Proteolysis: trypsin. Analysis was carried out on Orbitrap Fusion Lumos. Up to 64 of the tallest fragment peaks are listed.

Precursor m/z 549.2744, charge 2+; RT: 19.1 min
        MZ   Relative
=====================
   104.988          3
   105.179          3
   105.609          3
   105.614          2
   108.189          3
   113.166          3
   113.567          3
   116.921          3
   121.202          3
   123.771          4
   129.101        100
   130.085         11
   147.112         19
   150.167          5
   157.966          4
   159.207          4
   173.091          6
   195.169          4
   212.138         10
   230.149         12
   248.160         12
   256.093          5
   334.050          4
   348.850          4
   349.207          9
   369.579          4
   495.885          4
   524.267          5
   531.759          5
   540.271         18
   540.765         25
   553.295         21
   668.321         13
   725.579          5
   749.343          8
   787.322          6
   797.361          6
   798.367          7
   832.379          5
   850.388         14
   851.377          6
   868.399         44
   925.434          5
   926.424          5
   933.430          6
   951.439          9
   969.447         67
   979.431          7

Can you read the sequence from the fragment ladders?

The 2+ precursor ion, m/z 549.2744, has neutral mass 1096.534 Da.

The y ions, taken from the C-terminus, build up from water plus a proton (19.018):
y1 147.112: +128.094 = K
y2 248.160: +101.048 = T
y3 349.207: +101.047 = T
y5 553.295: +204.088 = tentatively F + G, order unknown
y6 668.321: +115.026 = perhaps D
y7 797.361: +129.040 = E
y8 868.399: +71.038 = A
y9 969.447: +101.048 = T
Difference between MH+ and the last y ion: 128.09 = K

Reading from the N-terminal end, the b series starts at a proton (1.007):
b2 230.149: +229.142 = tentatively K + T, order unknown
b ion 749.343: +519.194 = a gap, not read here
b ion 850.388: +101.045 = T
b ion 951.439: +101.051 = T
Last b -> MH+ - H2O (whole peptide): 128.09 = K

So far the sequence reads KTAE[115.026 Da][204.088 Da]TTK, with masses in place of the unread parts.

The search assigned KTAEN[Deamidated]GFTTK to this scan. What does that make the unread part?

115.026 = N[Deamidated] (calculated 115.027)
204.088 = GF (calculated 204.090)
Its calculated mass is 1096.540 Da, and the precursor gives 1096.534.

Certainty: high
Ions assigned: 147.112 y1, 248.160 y2, 349.207 y3, 553.295 y5, 668.321 y6, 797.361 y7, 868.399 y8, 969.447 y9, 230.149 b2, 749.343 b7, 850.388 b8, 951.439 b9, 129.101 y1-H2O, 130.085 y1-NH3, 851.377 y8-NH3, 212.138 b2-H2O, 832.379 b8-H2O, 933.430 b9-H2O, 540.271 precursor-H2O++, 540.765 precursor-NH3++, 173.091 internal-TA